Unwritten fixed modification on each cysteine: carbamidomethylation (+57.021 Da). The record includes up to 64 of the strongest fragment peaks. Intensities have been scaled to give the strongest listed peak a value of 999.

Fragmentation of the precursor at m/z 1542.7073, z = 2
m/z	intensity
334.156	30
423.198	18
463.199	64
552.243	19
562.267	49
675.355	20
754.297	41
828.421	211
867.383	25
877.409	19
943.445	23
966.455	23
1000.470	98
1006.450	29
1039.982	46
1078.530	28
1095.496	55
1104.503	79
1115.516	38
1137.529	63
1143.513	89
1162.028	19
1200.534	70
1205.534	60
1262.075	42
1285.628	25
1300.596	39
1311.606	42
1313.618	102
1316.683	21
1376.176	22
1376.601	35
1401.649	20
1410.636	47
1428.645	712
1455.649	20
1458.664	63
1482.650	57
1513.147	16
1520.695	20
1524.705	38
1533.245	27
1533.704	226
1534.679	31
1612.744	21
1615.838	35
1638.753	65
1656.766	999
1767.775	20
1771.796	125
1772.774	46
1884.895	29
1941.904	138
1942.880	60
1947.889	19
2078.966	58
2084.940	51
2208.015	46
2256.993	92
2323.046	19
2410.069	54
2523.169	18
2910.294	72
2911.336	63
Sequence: FWEVISDEHGIDPTGTYHGDSD[Dehydrated]LQLDR, 35% / FWEVISDEHGIDPTGTYHGDSDLQLD[Dehydrated]R, 35% / FWEVISDEHGIDPTGTYHGDS[Dehydrated]DLQLDR, 15% / something else, 15%
The fragments leave the site open.
Annotation for the first candidate:
* 1656.77 = y15+
* 1428.65 = b12+
* 1533.70 = precursor-H2O++
* 828.42 = y7+
* 1941.90 = y18+
* 1771.80 = y16+
* 1313.62 = b11+
* 1000.47 = y9+
* 2256.99 = b20+
* 1143.51 = b9+
* 1104.50 = y20++
* 2910.29 = b26+
* 1200.53 = b10+
* 1638.75 = y15-H2O+
* 463.20 = b3+
* 1137.53 = y10+
* 1458.66 = y13+
* 1205.53 = y22++
* 2078.97 = y19+
* 1095.50 = y20-H2O++
* 2410.07 = y22+
* 2084.94 = b18+
* 562.27 = b4+
* 1410.64 = b12-H2O+
* 1039.98 = y19++
* 2208.02 = y20+
* 1262.08 = y23++
* 1311.61 = y24++
* 1300.60 = y11+
* 1115.52 = a9+
* 334.16 = b2+
* 1884.90 = y17+
* 1006.45 = b8+
* 1285.63 = a11+
* 943.45 = y8+
* 675.36 = b5+
* 1455.65 = b26++
* 1401.65 = y12+
* 1162.03 = y21++
* 2323.05 = y21+
* 877.41 = b7+
* 1947.89 = b17+
* 423.20 = internal HGID
* 2523.17 = y23+

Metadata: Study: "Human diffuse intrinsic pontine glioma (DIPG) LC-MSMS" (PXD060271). Organism of origin: Homo sapiens. Conditions of this sample: material: cells; extract: anti-Flag immunoprecipitation. Digest: trypsin. Instrument used: Q Exactive HF. Fragmentation used: HCD.